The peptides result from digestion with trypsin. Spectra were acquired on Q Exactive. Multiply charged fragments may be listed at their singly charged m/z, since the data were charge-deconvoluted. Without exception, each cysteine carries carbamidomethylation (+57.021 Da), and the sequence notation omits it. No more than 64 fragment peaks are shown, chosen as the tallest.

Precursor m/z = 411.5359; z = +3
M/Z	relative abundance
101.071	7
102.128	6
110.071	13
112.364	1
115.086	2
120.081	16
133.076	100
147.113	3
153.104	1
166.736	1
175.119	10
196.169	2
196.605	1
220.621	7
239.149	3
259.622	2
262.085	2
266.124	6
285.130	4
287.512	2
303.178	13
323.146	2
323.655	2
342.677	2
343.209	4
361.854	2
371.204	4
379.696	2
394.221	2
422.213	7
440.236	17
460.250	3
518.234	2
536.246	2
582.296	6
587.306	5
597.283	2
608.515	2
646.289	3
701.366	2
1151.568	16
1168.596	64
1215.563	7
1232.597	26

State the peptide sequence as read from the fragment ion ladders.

The precursor is at m/z 411.5359, its charge is 3+, and its neutral mass is 1231.586 Da.

y series | from C-terminus | start H2O + H+ (19.018):
y1 175.119: +156.101 = R
y2 303.178: +128.059 = Q
y3 440.236: +137.058 = H
y4 587.306: +147.070 = F
From the last y ion up to MH+: 645.29 = residues not identified by this step

The b ladder begins at 1.007 (a proton) and is read from the N-terminus:
b ion 371.204: +370.197 = residues not identified by this step
b ion 518.234: +147.030 = M(+15.99)
b ion 646.289: +128.055 = Q

The steps fix {370.197}M[Oxidation]QFHQR, where a mass stands for residues that they leave open.

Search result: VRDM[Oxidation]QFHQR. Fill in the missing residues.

VRD accounts for the 370.197 gap (calc. 370.196).
Calculated mass 1231.588 Da; observed 1231.586 Da.

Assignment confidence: high, 99%
Identified fragments:
- 101.071: imm Q
- 110.071: imm H
- 120.081: b2-NH3 2+
- 175.119: y1
- 220.621: y3 2+
- 239.149: b2-NH3
- 259.622: b4 2+
- 303.178: y2
- 323.655: b5 2+
- 343.209: a3
- 371.204: b3
- 440.236: y3
- 518.234: b4
- 582.296: b5-CH4SO
- 587.306: y4
- 646.289: b5
- 1232.597: precursor